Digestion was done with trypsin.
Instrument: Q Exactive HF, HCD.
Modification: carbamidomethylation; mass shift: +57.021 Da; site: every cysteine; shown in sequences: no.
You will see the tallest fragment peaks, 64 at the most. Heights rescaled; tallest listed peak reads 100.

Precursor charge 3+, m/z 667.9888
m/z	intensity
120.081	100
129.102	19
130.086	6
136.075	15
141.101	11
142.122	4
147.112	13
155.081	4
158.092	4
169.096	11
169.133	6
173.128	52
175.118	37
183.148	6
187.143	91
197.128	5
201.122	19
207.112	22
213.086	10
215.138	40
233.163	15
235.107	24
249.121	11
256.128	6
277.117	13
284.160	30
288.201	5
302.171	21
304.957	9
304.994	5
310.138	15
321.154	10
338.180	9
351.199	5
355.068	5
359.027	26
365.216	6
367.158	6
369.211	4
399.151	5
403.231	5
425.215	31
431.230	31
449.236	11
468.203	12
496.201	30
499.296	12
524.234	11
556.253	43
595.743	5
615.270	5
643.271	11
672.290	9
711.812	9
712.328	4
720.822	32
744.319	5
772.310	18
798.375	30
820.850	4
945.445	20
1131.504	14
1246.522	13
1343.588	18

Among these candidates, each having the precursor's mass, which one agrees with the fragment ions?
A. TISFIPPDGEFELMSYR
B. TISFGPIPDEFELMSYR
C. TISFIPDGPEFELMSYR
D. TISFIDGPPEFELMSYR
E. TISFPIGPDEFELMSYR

A

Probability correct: 0.99
Matched peaks: 120.081 [immonium F] | 187.143 [a2] | 173.128 [internal-IS-CO] | 556.253 [y4] | 215.138 [b2] | 175.118 [y1] | 720.822 [y12(2+)] | 431.230 [b4-H2O] | 425.215 [y3] | 496.201 [internal-PPDGE] | 284.160 [b3-H2O] | 798.375 [y6] | 235.107 [internal-SF] | 207.112 [internal-SF-CO] | 302.171 [b3] | 945.445 [y7] | 201.122 [internal-IS] | 1343.588 [y11] | 310.138 [internal-PPD] | 136.075 [immonium Y] | 1131.504 [y9] | 1246.522 [y10] | 277.117 [internal-EF] | 643.271 [internal-PPDGEF] | 249.121 [internal-EF-CO] | 449.236 [b4] | 213.086 [internal-PD] | 321.154 [y2-NH3] | 338.180 [y2] | 711.812 [y12-H2O(2+)] | 672.290 [y11(2+)] | 367.158 [internal-PPDG] | 399.151 [internal-PDGE] | 197.128 [b2-H2O] | 158.092 [y1-NH3]